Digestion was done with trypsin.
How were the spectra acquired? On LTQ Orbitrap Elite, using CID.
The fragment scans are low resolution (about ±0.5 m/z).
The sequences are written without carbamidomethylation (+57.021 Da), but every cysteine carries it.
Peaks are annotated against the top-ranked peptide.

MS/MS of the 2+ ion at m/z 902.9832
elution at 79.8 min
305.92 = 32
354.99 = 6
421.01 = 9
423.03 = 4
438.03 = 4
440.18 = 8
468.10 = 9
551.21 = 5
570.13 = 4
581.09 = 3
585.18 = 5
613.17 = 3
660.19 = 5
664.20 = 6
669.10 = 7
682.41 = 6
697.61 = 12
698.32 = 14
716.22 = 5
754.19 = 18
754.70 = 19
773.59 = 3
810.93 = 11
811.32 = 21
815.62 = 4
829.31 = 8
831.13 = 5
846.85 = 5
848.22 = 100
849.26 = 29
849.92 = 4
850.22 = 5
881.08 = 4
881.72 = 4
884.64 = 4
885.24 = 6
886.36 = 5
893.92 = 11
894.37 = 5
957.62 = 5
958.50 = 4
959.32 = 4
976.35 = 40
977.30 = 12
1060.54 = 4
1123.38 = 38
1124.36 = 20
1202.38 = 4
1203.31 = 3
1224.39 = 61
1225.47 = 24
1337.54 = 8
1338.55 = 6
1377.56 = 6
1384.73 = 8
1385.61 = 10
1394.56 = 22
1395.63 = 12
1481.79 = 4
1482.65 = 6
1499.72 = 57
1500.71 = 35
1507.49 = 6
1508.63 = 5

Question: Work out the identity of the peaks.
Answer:
305.92: y2
421.01: y3
440.18: a5
468.10: b5
581.09: b6
664.20: b7-H2O
682.41: b7
698.32: y12 2+
754.70: y13 2+
810.93: y14 2+
829.31: b8
831.13: y7-NH3
848.22: y7
849.26: y7 M+1
893.92: prec-H2O 2+
957.62: b9
959.32: y8-NH3
976.35: y8
977.30: y8 M+1
1123.38: y9
1124.36: y9 M+1
1224.39: y10
1225.47: y10 M+1
1337.54: y11
1338.55: y11 M+1
1377.56: y12-NH3
1384.73: b13
1394.56: y12
1395.63: y12 M+1
1481.79: b14-H2O
1482.65: b14-NH3
1499.72: b14
1500.71: b14 M+1
1507.49: y13
1508.63: y13 M+1

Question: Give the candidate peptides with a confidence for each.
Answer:
  IAILGLTFKPNTDDMR, 99%

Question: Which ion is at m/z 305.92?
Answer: The signal at m/z 305.92 is annotated y2: the last 2 residues (MR), charge 1+.

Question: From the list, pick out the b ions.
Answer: b5, b6, b7, b8, b9, b13 and b14.

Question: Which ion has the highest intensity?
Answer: The peak at m/z 848.22 is the ion y7, which here means the last 7 residues (PNTDDMR), charge 1+.